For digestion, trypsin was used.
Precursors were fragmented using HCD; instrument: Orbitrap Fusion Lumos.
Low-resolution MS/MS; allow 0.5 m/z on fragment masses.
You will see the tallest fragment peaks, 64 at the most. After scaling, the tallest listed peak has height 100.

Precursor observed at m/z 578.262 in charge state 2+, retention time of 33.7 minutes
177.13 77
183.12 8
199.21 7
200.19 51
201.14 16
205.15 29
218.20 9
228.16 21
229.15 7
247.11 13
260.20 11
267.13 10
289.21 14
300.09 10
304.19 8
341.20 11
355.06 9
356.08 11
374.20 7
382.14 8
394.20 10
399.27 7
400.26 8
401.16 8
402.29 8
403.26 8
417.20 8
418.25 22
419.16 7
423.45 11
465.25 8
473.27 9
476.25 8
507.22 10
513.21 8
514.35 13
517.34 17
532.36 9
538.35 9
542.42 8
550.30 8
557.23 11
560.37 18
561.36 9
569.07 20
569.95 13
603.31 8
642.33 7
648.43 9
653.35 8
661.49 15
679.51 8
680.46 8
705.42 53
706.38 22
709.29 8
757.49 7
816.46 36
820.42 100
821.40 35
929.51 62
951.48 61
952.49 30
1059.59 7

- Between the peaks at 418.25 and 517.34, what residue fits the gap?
  Gap 99.09: valine (V), residue mass 99.07.

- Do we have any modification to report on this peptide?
  Modifications to report: none.

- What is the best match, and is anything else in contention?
  GFMDGMVEAAK
Conf.: almost certain
Also possible: n/a

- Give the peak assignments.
  - y2 +AK, 218.20
- y3 +A, 289.21
- y4 +E, 418.25
- y5 +V, 517.34
- y6 +M, 648.43
- y7 +G, 705.42
- y8 +D, 820.42
- y9 +M, 951.48
- y9^2+, 476.25
- b2 +GF, 205.15
- y2-18, 200.19
- y4-18, 400.26
- a2, 177.13
- y4 iso1, 419.16
- y7 iso1, 706.38
- y8 iso1, 821.40
- y9 iso1, 952.49

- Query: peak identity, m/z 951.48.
  The identity of the m/z 951.48 peak is y9: the last 9 residues (MDGMVEAAK), charge 1+.

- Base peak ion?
  mz=820.42; ion=y8; description=the last 8 residues (DGMVEAAK), charge 1+

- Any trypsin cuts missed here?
  No missed sites.

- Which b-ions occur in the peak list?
  b2.